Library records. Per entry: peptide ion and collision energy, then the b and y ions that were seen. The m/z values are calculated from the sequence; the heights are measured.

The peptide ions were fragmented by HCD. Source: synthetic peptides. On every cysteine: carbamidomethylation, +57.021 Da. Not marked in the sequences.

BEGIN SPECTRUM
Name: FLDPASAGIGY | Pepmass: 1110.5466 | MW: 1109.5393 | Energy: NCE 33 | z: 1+
M/Z;Abund;assignment
239.10;0.10;y2+
261.16;0.09;b2+
352.19;0.09;y3+
376.19;0.49;b3+
409.21;0.03;y4+
473.24;0.09;b4+
480.25;0.06;y5+
544.28;0.20;b5+
567.28;0.11;y6+
631.31;0.25;b6+
702.35;0.42;b7+
735.37;0.53;y8+
759.37;1.00;b8+
850.39;0.02;y9+
872.45;0.33;b9+
929.47;0.11;b10+
END SPECTRUM

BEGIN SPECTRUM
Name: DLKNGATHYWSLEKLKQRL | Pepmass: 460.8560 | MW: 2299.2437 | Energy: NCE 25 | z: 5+
M/Z;Abund;assignment
132.10;0.06;y1+
229.12;0.14;b2+
236.13;0.03;b4++
264.64;0.03;b5++
300.16;0.04;b6++
329.22;0.05;y5++
343.23;0.08;y8+++
372.24;0.06;y9+++
393.27;0.12;y6++
396.19;0.02;b10+++
416.26;0.06;y3+
419.21;0.06;b8++
434.26;0.11;y10+++
457.79;0.56;y7++
471.26;0.04;b4+
488.62;0.17;y11+++
500.75;0.04;b9++
514.33;0.47;y8++
528.28;0.13;b5+
534.30;0.19;y12+++
544.36;0.05;y4+
557.85;0.55;y9++
567.99;1.00;y13+++
591.67;0.23;y14+++
610.67;0.26;y15+++
637.30;0.14;b11++
648.69;0.17;y16+++
650.89;0.18;y10++
657.44;0.04;y5+
732.42;0.18;y11++
END SPECTRUM

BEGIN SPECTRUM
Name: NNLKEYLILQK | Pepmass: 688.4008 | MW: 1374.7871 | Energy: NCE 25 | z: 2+
M/Z;Abund;assignment
147.11;0.39;y1+
229.09;1.00;b2+
275.17;0.48;y2+
342.18;0.57;b3+
388.26;0.67;y3+
470.27;0.03;b4+
494.78;0.15;b8++
501.34;0.25;y4+
517.82;0.07;y8++
551.32;0.09;b9++
574.36;0.23;y9++
599.31;0.15;b5+
614.42;0.15;y5+
631.38;0.26;y10++
762.38;0.13;b6+
777.49;0.36;y6+
875.46;0.33;b7+
906.53;0.86;y7+
988.55;0.66;b8+
1034.62;0.85;y8+
1101.63;0.39;b9+
1147.71;0.25;y9+
1229.69;0.15;b10+
END SPECTRUM

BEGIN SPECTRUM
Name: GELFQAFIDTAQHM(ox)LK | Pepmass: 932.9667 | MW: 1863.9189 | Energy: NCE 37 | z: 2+
M/Z;Abund;assignment
147.11;0.11;y1+
187.07;0.94;b2+
260.20;0.06;y2+
300.16;1.00;b3+
407.23;0.25;y3+
447.22;0.14;b4+
544.29;0.42;y4+
575.28;0.07;b5+
646.32;0.10;b6+
672.35;0.07;y5+
743.39;0.12;y6+
844.43;0.20;y7+
959.46;0.25;y8+
1072.55;0.17;y9+
1219.61;0.17;y10+
1290.65;0.16;y11+
END SPECTRUM

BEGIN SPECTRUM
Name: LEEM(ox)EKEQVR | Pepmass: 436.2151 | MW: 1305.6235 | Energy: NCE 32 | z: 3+
M/Z;Abund;assignment
175.12;0.37;y1+
243.13;0.28;b2+
274.19;0.20;y2+
330.20;0.19;y5++
372.18;0.01;b3+
394.72;0.07;y6++
402.25;0.44;y3+
468.23;0.56;y7++
531.29;1.00;y4+
532.76;0.47;y8++
597.28;0.92;y9++
659.38;0.58;y5+
788.43;0.60;y6+
935.46;0.08;y7+
END SPECTRUM

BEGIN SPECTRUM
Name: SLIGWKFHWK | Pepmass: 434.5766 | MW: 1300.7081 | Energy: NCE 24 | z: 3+
M/Z;Abund;assignment
147.11;0.05;y1+
201.12;0.26;b2+
314.21;0.03;b3+
333.19;0.04;y2+
373.21;0.01;y5++
466.25;0.03;y6++
494.76;0.37;y7++
551.30;1.00;y8++
607.85;0.05;y9++
617.32;0.04;y4+
745.41;0.03;y5+
988.52;0.03;y7+
END SPECTRUM